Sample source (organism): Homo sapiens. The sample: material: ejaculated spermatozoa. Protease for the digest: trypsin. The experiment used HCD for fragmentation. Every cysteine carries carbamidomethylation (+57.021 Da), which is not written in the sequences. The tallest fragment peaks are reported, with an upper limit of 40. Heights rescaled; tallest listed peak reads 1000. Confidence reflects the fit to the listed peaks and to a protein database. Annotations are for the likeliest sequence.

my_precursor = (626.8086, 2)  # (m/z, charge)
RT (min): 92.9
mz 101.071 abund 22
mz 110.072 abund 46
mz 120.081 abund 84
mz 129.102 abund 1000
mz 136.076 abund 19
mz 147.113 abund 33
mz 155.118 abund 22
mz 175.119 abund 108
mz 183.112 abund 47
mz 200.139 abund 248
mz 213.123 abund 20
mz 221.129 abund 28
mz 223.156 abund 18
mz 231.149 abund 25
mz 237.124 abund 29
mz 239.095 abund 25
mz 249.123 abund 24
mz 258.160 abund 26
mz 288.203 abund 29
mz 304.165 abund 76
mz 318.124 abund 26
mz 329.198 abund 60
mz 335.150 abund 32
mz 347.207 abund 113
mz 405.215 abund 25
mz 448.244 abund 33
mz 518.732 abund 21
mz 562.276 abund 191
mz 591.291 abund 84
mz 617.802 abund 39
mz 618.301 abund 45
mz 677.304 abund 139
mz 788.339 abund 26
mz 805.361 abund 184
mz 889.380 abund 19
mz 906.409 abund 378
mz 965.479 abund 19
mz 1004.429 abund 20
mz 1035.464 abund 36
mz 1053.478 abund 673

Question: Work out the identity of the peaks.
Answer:
y1 +R: 175.119
y2 +C: 335.150
y4 +NL: 562.276
y5 +D: 677.304
y6 +Q: 805.361
y7 +T: 906.409
y8 +F: 1053.478
y9 2+ +K: 591.291
b2 +AK: 200.139
b3 +F: 347.207
y2-NH3: 318.124
y6-NH3: 788.339
y7-NH3: 889.380
y8-H2O: 1035.464
y8-NH3 2+: 518.732
b2-NH3: 183.112
b3-H2O: 329.198
precursor-H2O 2+: 617.802
precursor-NH3 2+: 618.301
internal-FT-CO: 221.129
internal-FT: 249.123
imm(Q): 101.071
imm(F): 120.081

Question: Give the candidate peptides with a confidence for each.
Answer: AKFTQDNLCR (confidence 99%)

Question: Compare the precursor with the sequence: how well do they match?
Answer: Calculation gives m/z 626.8088, hence an error of -0.3 ppm.

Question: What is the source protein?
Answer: Tektin-4 (TEKT4, Q8WW24), residues 246 to 255.